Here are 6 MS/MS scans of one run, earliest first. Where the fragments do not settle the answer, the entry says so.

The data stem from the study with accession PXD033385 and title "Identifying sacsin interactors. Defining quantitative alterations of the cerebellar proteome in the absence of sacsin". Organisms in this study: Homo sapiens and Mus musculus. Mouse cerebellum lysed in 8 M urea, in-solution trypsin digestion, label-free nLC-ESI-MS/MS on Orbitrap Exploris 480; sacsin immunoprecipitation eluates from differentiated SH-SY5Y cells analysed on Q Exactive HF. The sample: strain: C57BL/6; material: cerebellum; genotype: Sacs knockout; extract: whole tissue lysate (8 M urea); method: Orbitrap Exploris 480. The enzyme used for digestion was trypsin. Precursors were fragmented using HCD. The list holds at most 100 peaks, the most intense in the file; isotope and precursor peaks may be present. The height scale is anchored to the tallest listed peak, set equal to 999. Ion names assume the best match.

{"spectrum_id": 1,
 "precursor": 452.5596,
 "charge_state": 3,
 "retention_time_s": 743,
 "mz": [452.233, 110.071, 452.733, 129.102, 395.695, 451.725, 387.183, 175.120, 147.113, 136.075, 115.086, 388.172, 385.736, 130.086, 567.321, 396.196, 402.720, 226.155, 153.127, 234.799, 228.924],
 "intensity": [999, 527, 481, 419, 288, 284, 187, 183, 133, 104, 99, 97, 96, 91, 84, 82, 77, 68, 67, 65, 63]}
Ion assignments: none made
Putative peptide: not identified

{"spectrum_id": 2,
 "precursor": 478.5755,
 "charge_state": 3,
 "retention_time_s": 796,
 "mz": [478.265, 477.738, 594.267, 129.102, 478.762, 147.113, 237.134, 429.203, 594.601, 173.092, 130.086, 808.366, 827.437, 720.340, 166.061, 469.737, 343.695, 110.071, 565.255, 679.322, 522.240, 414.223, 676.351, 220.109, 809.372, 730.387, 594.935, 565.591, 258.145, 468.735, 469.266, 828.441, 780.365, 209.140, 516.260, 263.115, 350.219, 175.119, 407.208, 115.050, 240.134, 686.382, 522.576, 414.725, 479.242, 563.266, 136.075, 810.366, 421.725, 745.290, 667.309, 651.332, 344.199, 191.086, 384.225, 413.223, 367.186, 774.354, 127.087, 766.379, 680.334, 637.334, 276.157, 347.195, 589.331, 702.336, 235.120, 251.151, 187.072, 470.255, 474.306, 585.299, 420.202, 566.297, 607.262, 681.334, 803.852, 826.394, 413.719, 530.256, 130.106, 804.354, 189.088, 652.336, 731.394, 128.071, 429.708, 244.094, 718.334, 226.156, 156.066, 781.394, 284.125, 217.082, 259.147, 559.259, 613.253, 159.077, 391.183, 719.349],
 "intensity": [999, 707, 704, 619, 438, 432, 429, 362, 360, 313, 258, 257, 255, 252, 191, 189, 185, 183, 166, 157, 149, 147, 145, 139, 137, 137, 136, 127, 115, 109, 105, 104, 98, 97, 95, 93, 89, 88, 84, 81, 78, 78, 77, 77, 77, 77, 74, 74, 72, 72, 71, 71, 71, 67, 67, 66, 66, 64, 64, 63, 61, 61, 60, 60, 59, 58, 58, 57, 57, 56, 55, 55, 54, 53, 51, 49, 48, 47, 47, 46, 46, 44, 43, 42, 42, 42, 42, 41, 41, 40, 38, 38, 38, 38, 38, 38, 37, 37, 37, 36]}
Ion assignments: none made
Putative peptide: not identified

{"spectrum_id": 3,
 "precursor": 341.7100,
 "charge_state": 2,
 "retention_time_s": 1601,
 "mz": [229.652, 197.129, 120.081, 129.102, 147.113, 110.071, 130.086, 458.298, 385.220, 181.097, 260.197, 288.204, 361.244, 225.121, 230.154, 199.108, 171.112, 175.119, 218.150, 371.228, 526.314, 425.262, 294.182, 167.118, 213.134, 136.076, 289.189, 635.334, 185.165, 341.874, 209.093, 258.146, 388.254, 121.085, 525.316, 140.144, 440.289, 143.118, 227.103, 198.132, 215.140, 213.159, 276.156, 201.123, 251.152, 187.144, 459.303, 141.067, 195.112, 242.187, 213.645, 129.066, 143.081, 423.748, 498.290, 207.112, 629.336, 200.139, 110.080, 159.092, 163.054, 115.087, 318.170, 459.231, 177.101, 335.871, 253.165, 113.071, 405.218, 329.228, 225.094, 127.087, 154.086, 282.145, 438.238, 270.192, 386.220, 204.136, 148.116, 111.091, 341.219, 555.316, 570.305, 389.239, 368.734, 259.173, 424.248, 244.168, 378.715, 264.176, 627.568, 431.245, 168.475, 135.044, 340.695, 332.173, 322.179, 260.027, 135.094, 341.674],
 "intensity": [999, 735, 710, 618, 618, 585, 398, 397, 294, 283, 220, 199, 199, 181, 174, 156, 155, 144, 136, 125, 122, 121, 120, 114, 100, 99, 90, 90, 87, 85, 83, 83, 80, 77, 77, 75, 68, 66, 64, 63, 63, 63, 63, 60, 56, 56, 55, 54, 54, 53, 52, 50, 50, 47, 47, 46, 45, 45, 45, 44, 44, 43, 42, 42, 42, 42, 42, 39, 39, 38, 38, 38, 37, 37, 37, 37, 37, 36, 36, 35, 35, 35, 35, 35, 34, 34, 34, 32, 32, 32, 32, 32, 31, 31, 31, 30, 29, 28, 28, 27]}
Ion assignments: none made
Putative peptide: no peptide assigned

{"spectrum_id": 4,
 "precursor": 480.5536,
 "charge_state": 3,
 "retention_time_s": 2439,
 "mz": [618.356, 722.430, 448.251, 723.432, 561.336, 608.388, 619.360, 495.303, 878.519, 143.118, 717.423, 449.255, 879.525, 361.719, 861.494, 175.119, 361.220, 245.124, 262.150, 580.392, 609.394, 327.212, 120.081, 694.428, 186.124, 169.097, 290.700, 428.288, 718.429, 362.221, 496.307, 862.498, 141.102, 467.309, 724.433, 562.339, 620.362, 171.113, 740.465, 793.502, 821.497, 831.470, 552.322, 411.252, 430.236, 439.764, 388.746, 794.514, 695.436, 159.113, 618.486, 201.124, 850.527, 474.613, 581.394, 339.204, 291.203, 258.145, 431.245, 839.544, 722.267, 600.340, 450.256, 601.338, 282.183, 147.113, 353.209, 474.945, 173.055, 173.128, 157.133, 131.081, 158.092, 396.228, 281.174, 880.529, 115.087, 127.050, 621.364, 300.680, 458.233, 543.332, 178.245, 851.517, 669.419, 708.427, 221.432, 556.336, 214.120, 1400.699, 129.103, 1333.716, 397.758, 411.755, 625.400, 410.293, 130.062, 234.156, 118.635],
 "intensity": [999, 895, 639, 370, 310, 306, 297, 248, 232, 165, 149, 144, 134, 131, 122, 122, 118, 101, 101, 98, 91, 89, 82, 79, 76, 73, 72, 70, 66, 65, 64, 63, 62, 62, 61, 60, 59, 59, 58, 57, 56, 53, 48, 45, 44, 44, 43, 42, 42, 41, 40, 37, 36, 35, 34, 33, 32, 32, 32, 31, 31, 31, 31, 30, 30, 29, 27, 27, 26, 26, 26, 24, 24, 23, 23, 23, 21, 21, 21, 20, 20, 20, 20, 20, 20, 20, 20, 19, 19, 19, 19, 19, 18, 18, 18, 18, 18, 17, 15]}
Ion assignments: none made
Putative peptide: unassigned

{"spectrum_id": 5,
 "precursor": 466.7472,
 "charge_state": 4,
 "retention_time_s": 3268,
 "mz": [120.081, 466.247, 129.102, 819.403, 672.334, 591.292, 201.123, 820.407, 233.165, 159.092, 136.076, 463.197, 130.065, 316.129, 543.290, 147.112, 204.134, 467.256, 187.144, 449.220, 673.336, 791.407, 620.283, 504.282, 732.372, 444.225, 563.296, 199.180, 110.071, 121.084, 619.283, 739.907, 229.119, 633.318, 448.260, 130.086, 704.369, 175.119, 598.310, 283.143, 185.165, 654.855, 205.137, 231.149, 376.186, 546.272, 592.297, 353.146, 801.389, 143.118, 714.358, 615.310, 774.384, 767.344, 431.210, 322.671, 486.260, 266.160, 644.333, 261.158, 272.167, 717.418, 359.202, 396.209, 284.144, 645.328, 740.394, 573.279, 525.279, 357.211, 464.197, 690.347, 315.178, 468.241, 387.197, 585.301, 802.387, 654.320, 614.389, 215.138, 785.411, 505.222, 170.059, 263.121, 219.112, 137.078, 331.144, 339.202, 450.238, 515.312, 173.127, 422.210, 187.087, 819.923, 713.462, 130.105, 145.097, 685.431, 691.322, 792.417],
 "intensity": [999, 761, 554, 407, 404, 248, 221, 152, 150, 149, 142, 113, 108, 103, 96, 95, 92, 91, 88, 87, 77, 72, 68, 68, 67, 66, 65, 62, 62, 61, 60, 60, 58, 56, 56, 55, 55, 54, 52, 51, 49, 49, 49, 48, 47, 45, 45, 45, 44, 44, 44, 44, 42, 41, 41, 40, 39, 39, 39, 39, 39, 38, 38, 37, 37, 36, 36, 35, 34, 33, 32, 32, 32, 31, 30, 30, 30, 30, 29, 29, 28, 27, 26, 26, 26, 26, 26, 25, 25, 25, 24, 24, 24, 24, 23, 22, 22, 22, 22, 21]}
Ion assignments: none made
Putative peptide: unidentified

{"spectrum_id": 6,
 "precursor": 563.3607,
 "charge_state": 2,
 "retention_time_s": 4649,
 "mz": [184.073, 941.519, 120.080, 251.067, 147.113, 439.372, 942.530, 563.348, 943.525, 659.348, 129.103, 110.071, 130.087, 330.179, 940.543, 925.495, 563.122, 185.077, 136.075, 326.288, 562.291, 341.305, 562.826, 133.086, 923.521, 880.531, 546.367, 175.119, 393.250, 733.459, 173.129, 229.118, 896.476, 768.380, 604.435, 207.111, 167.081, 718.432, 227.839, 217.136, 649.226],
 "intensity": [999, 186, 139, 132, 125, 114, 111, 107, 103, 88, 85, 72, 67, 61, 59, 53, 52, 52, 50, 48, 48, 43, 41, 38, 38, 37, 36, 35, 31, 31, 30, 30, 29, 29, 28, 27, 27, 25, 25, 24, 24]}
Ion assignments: none made
Putative peptide: no reliable match